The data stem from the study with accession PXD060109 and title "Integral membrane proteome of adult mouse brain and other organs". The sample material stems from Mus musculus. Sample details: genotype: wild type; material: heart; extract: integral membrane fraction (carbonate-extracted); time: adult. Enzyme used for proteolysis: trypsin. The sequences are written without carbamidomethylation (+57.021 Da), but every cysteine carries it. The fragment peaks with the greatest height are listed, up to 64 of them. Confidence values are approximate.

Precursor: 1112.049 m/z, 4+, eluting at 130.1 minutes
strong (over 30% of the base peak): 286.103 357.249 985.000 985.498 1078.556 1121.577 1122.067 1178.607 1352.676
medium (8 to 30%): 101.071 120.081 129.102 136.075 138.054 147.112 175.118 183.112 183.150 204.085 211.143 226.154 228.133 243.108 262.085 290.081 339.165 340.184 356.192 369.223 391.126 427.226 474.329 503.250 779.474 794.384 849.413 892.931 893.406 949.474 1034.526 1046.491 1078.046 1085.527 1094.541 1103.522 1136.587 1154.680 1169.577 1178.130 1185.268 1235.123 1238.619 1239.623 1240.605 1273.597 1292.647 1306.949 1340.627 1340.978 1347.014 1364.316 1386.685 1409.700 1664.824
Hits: not identified
Measured neutral mass: 4444.167 Da